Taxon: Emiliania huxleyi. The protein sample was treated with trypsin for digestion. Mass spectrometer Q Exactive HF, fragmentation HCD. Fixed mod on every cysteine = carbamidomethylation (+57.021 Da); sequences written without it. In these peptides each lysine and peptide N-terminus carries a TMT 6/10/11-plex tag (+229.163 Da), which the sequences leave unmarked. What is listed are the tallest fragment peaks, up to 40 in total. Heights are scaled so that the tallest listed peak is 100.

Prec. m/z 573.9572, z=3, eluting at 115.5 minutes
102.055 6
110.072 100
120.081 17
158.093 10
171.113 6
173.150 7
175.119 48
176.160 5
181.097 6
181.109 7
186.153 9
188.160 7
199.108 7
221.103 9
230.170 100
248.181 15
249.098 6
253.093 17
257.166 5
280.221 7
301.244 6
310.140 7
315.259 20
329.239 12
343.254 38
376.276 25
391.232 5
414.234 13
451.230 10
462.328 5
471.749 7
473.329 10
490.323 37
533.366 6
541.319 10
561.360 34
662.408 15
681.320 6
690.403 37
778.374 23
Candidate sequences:
1) IFAEHDPTEFER (99%)
Mods: only the fixed ones | Elemental formula: C75[13C]4H115N18[15N]O24 | Intensity explained: 79% | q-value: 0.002 | Species: Emiliania huxleyi | Neutral mass: 1718.850 Da | Stretches of unproven order: T8-E9, F10-E11
Labelled peaks: immonium E (102.06) | immonium H (110.07) | immonium F (120.08) | y1-NH3 (158.09) | int. PT-CO (171.11) | y1 (175.12) | int. PT-H2O (181.10) | int. PT (199.11) | cleaved tag (230.17) | int. HD (253.09) | a1 (315.26) | b1 (343.25) | b5++ (414.23) | y3 (451.23) | a2 (462.33) | b6++ (471.75) | b2 (490.32) | a3 (533.37) | b3 (561.36) | a4 (662.41) | y5 (681.32) | b4 (690.40) | y6 (778.37)